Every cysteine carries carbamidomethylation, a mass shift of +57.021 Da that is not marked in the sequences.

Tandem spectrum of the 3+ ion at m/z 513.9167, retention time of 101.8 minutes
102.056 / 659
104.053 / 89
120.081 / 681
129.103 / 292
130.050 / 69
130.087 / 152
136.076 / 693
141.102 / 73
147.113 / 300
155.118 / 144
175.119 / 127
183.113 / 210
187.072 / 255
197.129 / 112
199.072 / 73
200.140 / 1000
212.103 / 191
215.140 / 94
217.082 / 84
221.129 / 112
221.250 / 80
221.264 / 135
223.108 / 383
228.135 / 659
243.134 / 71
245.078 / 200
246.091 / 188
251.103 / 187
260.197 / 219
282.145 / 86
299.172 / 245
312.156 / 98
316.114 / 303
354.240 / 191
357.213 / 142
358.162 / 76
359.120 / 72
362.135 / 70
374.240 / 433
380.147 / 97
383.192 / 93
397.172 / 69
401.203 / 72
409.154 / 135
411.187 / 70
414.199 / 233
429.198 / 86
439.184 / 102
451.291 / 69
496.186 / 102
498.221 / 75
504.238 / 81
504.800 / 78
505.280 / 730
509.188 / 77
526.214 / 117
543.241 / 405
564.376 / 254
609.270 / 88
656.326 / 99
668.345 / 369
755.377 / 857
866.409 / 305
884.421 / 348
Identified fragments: imm. E 102.056; imm. M 104.053; y1-18 129.103; y1-17 130.087; imm. Y 136.076; y1 147.113; internal-AD 187.072; internal-ES-18 199.072; a2 200.140; internal-EI-28 215.140; internal-ES 217.082; internal-SY-28 223.108; b2 228.135; internal-EI 243.134; internal-DE 245.078; internal-MN 246.091; internal-SY 251.103; y2 260.197; b3-17 282.145; b3 299.172; internal-ADE 316.114; y3-17 357.213; internal-DEI 358.162; internal-ESY-18 362.135; y3 374.240; internal-ESY 380.147; b4-17 397.172; internal-YMN 409.154; b4 414.199; internal-LADE 429.198; internal-SYMN 496.186; y4 505.280; b5-17 526.214; b5 543.241; b6 656.326; y5 668.345; y6 755.377; y7-18 866.409; y7 884.421
Peptide candidates:
* NLADEIESYMNLK (0.99)
Modifications: none
Molecular formula: C66H106N16O24S
Bonds covered: 11 of 12
Species: Homo sapiens

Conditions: Species of origin: Homo sapiens. Conditions of this sample: material: bladder tissue; method: LC-MS/MS, Q Exactive HF. The digest was prepared with trypsin. The experiment used HCD for fragmentation.